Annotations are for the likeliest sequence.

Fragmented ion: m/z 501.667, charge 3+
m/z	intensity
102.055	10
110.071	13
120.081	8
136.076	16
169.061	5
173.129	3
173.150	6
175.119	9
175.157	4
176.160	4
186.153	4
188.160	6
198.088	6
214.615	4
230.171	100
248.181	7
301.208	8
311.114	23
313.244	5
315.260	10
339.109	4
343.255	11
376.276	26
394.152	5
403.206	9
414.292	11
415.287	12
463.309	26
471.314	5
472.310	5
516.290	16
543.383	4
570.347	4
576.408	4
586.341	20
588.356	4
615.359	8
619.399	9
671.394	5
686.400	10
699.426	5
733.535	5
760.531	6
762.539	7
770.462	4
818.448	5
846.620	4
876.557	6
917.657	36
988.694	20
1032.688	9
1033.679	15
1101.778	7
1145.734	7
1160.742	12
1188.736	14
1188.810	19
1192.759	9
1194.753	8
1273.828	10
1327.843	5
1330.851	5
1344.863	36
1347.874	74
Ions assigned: 376.28 y1 +K(+229.16) | 733.54 y2 +K(+229.16) | 917.66 y4 +LA | 1032.69 y5 +D | 1160.74 y6 +Q | 343.26 b1 +(+229.16)-L | 471.31 b2 +Q | 586.34 b3 +D | 699.43 b4 +L | 770.46 b5 +A | 315.26 a1 | 230.17 intact tag
Best hit: (+229.16)-LQDLAK(+229.16)K(+229.16) (confident)
Modifications: a TMT 6/10/11-plex tag on the N-terminus, a TMT 6/10/11-plex tag on K6 and a TMT 6/10/11-plex tag on K7
Bond coverage: 6 of 6
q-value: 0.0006
Species: Homo sapiens
Observed mass: 1501.979 Da

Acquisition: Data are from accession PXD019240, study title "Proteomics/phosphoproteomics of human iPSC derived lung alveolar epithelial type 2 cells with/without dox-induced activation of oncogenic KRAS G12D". Organism: Homo sapiens. Recorded for this sample: strain: iPSC line with NKX2-1 GFP and SFTPC tdTomato reporters; material: iPSC-derived alveolar epithelial type 2 cells; genotype: doxycycline-inducible KRAS G12D in AAVS1; extract: whole proteome; tmt mix: doxycycline vs vehicle. The proteins were cleaved with trypsin. The spectra were recorded on Q Exactive HF-X. Peaks come from MaxQuant's processed lists, in which most multiply charged fragments are given as 1+.